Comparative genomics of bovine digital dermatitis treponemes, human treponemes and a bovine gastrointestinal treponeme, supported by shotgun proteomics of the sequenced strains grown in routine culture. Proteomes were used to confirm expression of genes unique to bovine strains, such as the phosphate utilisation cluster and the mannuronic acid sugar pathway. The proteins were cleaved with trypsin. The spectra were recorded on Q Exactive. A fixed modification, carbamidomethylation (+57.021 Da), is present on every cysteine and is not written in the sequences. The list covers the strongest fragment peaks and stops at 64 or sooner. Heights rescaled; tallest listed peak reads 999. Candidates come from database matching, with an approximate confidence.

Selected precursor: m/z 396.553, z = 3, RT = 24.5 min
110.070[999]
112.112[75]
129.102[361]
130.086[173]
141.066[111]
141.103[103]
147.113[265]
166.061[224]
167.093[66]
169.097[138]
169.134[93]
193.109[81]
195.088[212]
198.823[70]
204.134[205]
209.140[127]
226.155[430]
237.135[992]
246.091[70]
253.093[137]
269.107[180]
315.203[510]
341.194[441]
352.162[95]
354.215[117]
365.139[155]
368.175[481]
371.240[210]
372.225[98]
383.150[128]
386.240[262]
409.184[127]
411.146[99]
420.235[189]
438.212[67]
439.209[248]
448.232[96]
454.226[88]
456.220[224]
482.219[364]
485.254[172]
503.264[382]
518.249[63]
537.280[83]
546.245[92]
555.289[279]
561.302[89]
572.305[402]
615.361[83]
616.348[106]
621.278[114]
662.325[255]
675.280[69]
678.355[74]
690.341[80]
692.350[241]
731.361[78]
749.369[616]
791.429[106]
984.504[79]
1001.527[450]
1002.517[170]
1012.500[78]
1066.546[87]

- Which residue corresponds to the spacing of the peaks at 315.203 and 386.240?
  The distance between the peaks is 71.037, which fits the residue mass of alanine (A), 71.037.

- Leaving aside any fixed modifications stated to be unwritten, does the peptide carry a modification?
  Modifications to report: none.

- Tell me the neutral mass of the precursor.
  From (m/z − 1.00728) × 3 we get 1186.637 Da.

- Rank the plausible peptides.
  * KAATMLADAPAK	99%

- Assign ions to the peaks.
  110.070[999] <?>
112.112[75] <?>
129.102[361] <y1-H2O>
130.086[173] <y1-NH3>
141.066[111] <?>
141.103[103] <?>
147.113[265] <y1>
166.061[224] <?>
167.093[66] <?>
169.097[138] <?>
169.134[93] <?>
193.109[81] <?>
195.088[212] <?>
198.823[70] <?>
204.134[205] <?>
209.140[127] <?>
226.155[430] <?>
237.135[992] <?>
246.091[70] <?>
253.093[137] <?>
269.107[180] <?>
315.203[510] <y3>
341.194[441] <?>
352.162[95] <?>
354.215[117] <b4-H2O>
365.139[155] <?>
368.175[481] <?>
371.240[210] <?>
372.225[98] <b4>
383.150[128] <?>
386.240[262] <y4>
409.184[127] <?>
411.146[99] <?>
420.235[189] <?>
438.212[67] <?>
439.209[248] <?>
448.232[96] <?>
454.226[88] <?>
456.220[224] <?>
482.219[364] <?>
485.254[172] <b5-H2O>
503.264[382] <b5>
518.249[63] <?>
537.280[83] <?>
546.245[92] <?>
555.289[279] <?>
561.302[89] <?>
572.305[402] <y6>
615.361[83] <?>
616.348[106] <b6>
621.278[114] <?>
662.325[255] <?>
675.280[69] <?>
678.355[74] <?>
690.341[80] <?>
692.350[241] <?>
731.361[78] <?>
749.369[616] <?>
791.429[106] <?>
984.504[79] <?>
1001.527[450] <?>
1002.517[170] <?>
1012.500[78] <?>
1066.546[87] <?>

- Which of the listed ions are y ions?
  y1, y3, y4 and y6.

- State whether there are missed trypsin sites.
  Number missed: 1, directly after K1.